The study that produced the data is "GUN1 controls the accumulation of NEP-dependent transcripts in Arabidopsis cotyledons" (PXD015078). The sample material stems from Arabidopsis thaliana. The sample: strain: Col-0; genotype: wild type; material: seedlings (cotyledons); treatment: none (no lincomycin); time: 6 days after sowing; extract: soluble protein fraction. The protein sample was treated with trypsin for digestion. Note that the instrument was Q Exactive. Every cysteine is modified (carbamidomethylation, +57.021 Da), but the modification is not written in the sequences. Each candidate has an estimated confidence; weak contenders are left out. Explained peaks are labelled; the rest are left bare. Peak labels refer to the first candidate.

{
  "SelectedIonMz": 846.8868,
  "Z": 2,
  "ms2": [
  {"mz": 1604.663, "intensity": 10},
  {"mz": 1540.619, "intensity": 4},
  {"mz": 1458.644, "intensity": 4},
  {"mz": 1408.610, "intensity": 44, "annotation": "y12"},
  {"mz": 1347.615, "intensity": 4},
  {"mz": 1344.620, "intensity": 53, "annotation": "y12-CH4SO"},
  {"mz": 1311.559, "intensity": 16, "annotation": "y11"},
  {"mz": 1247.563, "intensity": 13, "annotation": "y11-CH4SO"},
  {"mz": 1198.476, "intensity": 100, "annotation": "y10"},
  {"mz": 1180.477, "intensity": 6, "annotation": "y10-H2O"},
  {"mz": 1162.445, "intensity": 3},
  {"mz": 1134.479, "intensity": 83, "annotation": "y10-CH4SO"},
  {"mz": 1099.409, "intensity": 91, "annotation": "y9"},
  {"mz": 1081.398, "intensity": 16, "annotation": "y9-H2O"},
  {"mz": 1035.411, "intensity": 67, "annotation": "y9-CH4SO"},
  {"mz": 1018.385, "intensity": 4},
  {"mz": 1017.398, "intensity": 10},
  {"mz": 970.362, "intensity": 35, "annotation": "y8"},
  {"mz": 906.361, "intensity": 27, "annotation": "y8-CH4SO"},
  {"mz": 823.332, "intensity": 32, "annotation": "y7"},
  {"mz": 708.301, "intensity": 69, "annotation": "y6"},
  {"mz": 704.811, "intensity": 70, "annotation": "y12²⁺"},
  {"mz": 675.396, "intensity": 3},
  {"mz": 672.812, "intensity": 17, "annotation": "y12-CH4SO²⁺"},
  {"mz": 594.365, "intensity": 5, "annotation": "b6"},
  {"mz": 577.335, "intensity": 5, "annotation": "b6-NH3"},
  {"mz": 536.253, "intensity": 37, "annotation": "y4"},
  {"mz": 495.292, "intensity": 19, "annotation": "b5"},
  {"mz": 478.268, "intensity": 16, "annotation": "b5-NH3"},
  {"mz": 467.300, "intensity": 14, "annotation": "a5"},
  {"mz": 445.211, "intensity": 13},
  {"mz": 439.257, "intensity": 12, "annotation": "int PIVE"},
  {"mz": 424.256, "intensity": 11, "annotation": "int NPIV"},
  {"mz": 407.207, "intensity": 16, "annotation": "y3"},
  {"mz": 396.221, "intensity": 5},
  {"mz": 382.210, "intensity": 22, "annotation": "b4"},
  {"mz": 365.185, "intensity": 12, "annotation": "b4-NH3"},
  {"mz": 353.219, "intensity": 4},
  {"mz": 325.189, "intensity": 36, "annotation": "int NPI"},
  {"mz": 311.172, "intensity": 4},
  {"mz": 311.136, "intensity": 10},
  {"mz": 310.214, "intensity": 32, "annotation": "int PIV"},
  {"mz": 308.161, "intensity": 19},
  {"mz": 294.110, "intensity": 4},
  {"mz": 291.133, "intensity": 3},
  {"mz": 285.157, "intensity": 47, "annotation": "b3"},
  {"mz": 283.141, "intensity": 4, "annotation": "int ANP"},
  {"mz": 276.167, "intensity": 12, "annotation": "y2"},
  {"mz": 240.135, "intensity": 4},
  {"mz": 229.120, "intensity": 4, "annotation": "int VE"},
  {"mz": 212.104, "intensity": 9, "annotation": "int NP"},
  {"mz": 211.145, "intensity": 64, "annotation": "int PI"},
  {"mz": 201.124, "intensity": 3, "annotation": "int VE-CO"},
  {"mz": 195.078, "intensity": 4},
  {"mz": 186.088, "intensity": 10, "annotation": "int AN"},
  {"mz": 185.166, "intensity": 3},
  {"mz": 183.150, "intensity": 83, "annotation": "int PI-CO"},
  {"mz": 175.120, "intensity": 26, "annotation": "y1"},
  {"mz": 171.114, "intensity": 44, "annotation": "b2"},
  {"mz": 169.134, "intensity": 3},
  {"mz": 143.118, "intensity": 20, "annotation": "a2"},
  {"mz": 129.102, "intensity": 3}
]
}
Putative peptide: VANPIVEM[+15.9949]DGDEMTR [0.99]
Modifications: oxidation on M8
Molecular formula: C68H113N19O27S2
Theoretical neutral mass: 1691.7495 Da
Protein match: Cytosolic isocitrate dehydrogenase [NADP] (CICDH, Q9SRZ6)
Species: Arabidopsis thaliana
Residues whose order the peaks leave open: V1-A2, G10-D11